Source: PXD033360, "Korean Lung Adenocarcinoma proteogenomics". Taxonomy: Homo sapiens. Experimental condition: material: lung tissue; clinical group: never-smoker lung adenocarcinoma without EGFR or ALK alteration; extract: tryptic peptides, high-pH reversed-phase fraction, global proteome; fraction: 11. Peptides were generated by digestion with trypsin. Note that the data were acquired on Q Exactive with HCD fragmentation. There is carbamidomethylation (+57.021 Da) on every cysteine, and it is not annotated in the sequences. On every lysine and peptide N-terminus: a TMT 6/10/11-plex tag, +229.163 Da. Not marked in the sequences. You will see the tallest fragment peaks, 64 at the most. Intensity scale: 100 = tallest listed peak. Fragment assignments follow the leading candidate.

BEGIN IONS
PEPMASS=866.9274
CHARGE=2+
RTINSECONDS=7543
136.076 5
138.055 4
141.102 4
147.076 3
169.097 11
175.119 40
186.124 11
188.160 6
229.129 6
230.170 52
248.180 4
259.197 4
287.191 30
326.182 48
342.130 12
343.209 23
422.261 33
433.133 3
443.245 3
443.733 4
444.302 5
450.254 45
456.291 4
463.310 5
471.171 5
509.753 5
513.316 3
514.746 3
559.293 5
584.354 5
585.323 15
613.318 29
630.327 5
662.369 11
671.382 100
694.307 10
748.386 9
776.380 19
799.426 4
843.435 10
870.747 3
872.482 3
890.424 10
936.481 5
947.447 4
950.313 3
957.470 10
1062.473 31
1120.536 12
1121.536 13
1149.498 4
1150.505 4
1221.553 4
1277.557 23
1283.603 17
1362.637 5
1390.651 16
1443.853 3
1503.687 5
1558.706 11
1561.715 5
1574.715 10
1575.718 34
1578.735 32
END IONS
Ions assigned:
175.12 y1
343.21 y3
456.29 y4
513.32 y5
584.35 y6
671.38 y7
843.44 y9
957.47 y10
1120.54 y11
1283.60 y12
287.19 b1
450.25 b2
613.32 b3
776.38 b4
890.42 b5
947.45 b6
1062.47 b7
1149.50 b8
1277.56 b10
1390.65 b11
229.13 y2-NH3
326.18 y3-NH3
259.20 a1
422.26 a2
585.32 a3
748.39 a4
141.10 internal PA-CO
169.10 internal PA
136.08 Y immonium
230.17 tag ion
1121.54 y11 isotope
1150.51 b8 isotope
Best candidate: GYYYNGDSAGLPAR - 99%
Formula: C75[13C]4H114N19[15N]O24; Monoisotopic mass: 1731.8419 Da; Share of listed intensity explained: 73%; Bonds covered: 12 of 13; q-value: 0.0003; Organism: Homo sapiens; Precursor neutral mass: 1731.840 Da; Order not shown by the fragments: P12-A13